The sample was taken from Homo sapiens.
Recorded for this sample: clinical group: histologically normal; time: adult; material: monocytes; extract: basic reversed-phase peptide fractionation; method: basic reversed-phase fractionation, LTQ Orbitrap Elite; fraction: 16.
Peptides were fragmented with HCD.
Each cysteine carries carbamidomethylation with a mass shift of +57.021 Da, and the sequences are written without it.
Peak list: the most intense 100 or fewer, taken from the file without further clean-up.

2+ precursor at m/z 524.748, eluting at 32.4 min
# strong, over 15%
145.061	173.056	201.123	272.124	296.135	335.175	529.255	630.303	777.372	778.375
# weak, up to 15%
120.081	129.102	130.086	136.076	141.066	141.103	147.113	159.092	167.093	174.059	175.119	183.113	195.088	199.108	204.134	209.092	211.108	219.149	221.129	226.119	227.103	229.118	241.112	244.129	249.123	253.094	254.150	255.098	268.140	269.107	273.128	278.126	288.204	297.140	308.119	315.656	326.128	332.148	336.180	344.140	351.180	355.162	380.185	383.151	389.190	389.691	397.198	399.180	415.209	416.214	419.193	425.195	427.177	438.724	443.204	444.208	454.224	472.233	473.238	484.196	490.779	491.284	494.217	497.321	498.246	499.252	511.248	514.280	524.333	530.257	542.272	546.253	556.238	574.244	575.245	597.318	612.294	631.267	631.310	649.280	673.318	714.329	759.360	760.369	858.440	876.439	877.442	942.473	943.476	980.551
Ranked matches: {"(carb)-EVFTGHMGK": "very high, 99%"}
PTMs: carbamylation on the N-terminus; Elemental formula: C45H69N13O14S; Calculated monoisotopic mass: 1047.4808 Da; Matched intensity: 73%; Bonds covered: 8 of 8; Neutral mass: 1047.481 Da; Residues the ladder does not order: none
Interpreted peaks:
ion	m/z
b1	173.056
y7	777.372
y6	630.303
a1	145.061
y5	529.255
y3	335.175
b2	272.124
int(TGH)	296.135
y7 isotope	778.375
int(FTGH)	443.204
imm. F	120.081
y2	204.134
y4	472.233
y8	876.439
y6 isotope	631.310
int(TGHM)	427.177
int(GHM)	326.128
int(HM)	269.107
int(GH-28)	167.093
y7-18	759.360
y1-18	129.102
int(GH)	195.088
y8 isotope	877.442
y7(2+)	389.190
int(FT-28)	221.129
b1 isotope	174.059
y5 isotope	530.257
y1	147.113
y6-18	612.294
int(FT)	249.123
a2	244.129
y1-17	130.086
y6(2+)	315.656
y7-18(2+)	380.185
y7(2+) isotope	389.691
int(FTGH) isotope	444.208
y3 isotope	336.180
y8(2+)	438.724
y7-18 isotope	760.369
y4 isotope	473.238
int(GHMG)	383.151
int(TGH) isotope	297.140
b2 isotope	273.128
b3	419.193
int(TGH-18)	278.126
int(HM-28)	241.112
y4-18	454.224